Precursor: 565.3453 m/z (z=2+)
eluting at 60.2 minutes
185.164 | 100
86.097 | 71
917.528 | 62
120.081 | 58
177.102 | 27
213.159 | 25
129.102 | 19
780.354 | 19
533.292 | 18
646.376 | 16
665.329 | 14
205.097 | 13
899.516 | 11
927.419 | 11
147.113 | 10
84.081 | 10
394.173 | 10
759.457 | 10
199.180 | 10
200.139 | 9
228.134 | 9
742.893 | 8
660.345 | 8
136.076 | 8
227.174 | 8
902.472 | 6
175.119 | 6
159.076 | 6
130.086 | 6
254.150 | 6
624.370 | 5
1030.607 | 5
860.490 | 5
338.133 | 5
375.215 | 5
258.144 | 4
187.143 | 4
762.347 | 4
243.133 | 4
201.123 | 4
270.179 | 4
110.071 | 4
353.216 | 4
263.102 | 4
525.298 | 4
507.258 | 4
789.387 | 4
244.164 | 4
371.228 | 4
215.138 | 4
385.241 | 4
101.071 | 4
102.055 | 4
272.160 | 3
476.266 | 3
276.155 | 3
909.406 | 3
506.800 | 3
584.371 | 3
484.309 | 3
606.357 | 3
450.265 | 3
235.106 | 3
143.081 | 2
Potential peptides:
#1 VIGTLLGTVEK (confident)
Elemental formula: C51H92N12O16 | Error: +0.6 ppm | Protein: Eukaryotic translation initiation factor 3 subunit F (A0A7M6UMU5) | Residues: 31-41 | Protein's organism: Nasonia vitripennis | Observed mass: 1128.676 Da
Peaks accounted for:
185.164 | 100 "a2"
86.097 | 71 "imm(L/I)"
917.528 | 62 "y9"
120.081 | 58 "none"
177.102 | 27 "none"
213.159 | 25 "b2"
129.102 | 19 "y1-H2O"
780.354 | 19 "none"
533.292 | 18 "y5"
646.376 | 16 "y6"
665.329 | 14 "none"
205.097 | 13 "none"
899.516 | 11 "y9-H2O"
927.419 | 11 "none"
147.113 | 10 "y1"
84.081 | 10 "imm(K-NH3)"
394.173 | 10 "none"
759.457 | 10 "y7"
199.180 | 10 "LL-CO internal"
200.139 | 9 "none"
228.134 | 9 "none"
742.893 | 8 "none"
660.345 | 8 "none"
136.076 | 8 "none"
227.174 | 8 "LL internal"
902.472 | 6 "none"
175.119 | 6 "none"
159.076 | 6 "GT internal"
130.086 | 6 "y1-NH3"
254.150 | 6 "IGT-H2O internal"
624.370 | 5 "none"
1030.607 | 5 "y10"
860.490 | 5 "none"
338.133 | 5 "none"
375.215 | 5 "none"
258.144 | 4 "y2-H2O"
187.143 | 4 "TL-CO internal"
762.347 | 4 "none"
243.133 | 4 "none"
201.123 | 4 "TV internal"
270.179 | 4 "b3"
110.071 | 4 "none"
353.216 | 4 "b4-H2O"
263.102 | 4 "none"
525.298 | 4 "none"
507.258 | 4 "none"
789.387 | 4 "none"
244.164 | 4 "none"
371.228 | 4 "b4"
215.138 | 4 "TL internal"
385.241 | 4 "IGTL internal"
101.071 | 4 "none"
102.055 | 4 "imm(E)"
272.160 | 3 "IGT internal"
476.266 | 3 "y4"
276.155 | 3 "y2"
909.406 | 3 "none"
506.800 | 3 "y10-H2O²⁺"
584.371 | 3 "none"
484.309 | 3 "b5"
606.357 | 3 "none"
450.265 | 3 "y9-H2O²⁺"
235.106 | 3 "none"
143.081 | 2 "none"

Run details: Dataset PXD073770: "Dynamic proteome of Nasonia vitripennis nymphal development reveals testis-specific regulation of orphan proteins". The sample comes from Nasonia vitripennis. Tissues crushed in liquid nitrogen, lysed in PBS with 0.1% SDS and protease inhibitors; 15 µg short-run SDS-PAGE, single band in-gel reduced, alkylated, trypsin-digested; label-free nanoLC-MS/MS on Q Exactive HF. Digestion of the proteins employed trypsin. Acquired on Q Exactive HF.